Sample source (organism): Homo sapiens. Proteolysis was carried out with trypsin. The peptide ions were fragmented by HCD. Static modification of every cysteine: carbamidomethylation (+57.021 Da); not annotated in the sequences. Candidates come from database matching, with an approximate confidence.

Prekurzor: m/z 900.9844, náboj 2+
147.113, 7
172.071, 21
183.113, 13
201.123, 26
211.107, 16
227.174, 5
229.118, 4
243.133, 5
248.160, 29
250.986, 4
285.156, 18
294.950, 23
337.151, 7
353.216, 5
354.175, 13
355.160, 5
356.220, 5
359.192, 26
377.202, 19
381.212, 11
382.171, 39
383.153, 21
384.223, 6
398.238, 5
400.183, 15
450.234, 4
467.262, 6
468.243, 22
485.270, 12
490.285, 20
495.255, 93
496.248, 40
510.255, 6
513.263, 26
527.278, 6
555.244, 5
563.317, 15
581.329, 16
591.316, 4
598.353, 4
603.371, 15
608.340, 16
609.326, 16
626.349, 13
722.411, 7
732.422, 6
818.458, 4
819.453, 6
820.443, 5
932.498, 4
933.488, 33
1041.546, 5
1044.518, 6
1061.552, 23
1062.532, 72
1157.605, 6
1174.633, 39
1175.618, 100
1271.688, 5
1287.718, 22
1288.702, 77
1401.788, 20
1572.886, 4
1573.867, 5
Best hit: EVGNLLLENSQ[Deamidated]LLETK, 55%; or EVGNLLLEN[Deamidated]SQLLETK, 40%
Source protein: C-Jun-amino-terminal kinase-interacting protein 3 (MAPK8IP3, Q9UPT6) | Residues: 419-434 | Measured neutral mass: 1799.954 Da
Annotation for the leading candidate: 147.11 y1+; 172.07 int(GN); 201.12 a2+; 211.11 b2-H2O+; 227.17 int(LL); 229.12 b2+; 243.13 int(LE); 248.16 y2+; 285.16 int(GNL); 356.22 int(LLE); 359.19 y3-H2O+; 377.20 y3+; 382.17 b4-H2O+; 383.15 b4-NH3+; 384.22 int(VGNL); 398.24 int(GNLL); 400.18 b4+; 485.27 a5+; 490.29 y4+; 495.26 b5-H2O+; 513.26 b5+; 598.35 a6+; 603.37 y5+; 608.34 b6-H2O+; 609.33 b6-NH3+; 626.35 b6+; 722.41 b7-NH3+; 819.45 y7+; 933.49 y8+; 1044.52 y9-H2O+; 1062.53 y9+; 1157.61 y10-H2O+; 1175.62 y10+; 1288.70 y11+; 1401.79 y12+